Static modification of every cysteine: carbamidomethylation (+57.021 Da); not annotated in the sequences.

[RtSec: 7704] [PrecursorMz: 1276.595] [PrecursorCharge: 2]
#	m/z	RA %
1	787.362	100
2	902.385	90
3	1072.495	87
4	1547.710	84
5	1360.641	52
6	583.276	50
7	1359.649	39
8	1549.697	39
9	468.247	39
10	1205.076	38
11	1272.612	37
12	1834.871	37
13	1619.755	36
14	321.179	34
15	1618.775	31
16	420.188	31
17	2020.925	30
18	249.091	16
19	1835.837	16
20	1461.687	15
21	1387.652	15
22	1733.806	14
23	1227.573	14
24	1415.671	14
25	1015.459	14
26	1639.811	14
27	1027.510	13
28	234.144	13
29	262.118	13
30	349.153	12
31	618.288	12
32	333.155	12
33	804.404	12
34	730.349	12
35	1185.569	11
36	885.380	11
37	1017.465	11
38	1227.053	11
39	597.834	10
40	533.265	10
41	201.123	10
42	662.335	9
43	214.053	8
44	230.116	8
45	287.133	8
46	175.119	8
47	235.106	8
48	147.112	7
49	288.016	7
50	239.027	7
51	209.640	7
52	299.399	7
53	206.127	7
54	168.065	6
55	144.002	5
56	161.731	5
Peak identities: y7 at 787.362, y8 at 902.385, y10 at 1072.495, y15 at 1547.710, y13 iso1 at 1360.641, y5 at 583.276, y13 at 1359.649, y4 at 468.247, y12 at 1272.612, y3 at 321.179, y16 at 1618.775, internal SFNA at 420.188, y9 at 1015.459, y2 at 234.144, internal FN at 262.118, internal SFN at 349.153, internal FNA at 333.155, y6 at 730.349, y11 at 1185.569, b5 at 533.265, b2 at 201.123, internal TNA at 287.133, internal SF at 235.106, y1 at 147.112
Plausible peptides:
#1 ISFNAGETNASTSSLGIDGFDFSSK - 99%
Chemical formula: C110H166N28O42
Calculated monoisotopic mass: 2551.1714 Da
Protein: Flagellin (fliC2, Q6H8R6)
Position in protein: 160-184
Species: Bdellovibrio bacteriovorus
Neutral mass: 2551.175 Da

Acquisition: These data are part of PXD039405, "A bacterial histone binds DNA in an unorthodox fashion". The sample: organism: Bdellovibrio bacteriovorus; material: cells; extract: whole cell extract; method: Q Exactive, HCD, 120 min gradient. The enzyme used for digestion was trypsin. Fragmentation was done with HCD.